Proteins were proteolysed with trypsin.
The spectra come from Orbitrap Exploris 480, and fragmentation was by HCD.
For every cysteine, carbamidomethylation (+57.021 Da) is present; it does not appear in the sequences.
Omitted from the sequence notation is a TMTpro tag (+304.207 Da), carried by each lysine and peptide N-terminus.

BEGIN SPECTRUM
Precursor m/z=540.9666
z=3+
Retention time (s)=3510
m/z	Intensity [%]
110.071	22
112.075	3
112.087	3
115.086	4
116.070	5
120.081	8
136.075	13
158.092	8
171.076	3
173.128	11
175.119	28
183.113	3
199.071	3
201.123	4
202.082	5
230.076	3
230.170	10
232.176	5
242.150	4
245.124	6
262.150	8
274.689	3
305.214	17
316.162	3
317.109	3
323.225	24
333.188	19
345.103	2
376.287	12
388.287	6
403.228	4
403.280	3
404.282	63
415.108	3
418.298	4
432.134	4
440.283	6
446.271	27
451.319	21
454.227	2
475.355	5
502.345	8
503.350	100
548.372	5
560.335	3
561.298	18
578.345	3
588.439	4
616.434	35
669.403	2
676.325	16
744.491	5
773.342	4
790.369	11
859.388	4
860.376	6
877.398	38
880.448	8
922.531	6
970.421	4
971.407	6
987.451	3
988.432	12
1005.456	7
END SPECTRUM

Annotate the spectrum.
112.087: imm R-NH3; 158.092: y1-NH3; 175.119: y1; 202.082: int SN; 230.076: int ND; 242.150: int IQ; 245.124: y2-NH3; 262.150: y2; 305.214: whole tag; 316.162: y3-NH3; 317.109: int SND; 333.188: y3; 345.103: int NDD; 376.287: a1; 404.282: b1; 432.134: int SNDD; 446.271: y4; 475.355: a2; 503.350: b2; 561.298: y5; 588.439: a3; 616.434: b3; 676.325: y6; 744.491: b4; 773.342: y7-NH3; 790.369: y7; 859.388: y8-H2O; 860.376: y8-NH3; 877.398: y8; 987.451: y9-H2O; 988.432: y9-NH3; 1005.456: y9

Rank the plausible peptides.
1. VVIQSNDDIASR (confidence 99%)

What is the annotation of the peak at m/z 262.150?
What appears at m/z 262.150 is y2, namely the last 2 residues (SR), charge 1+.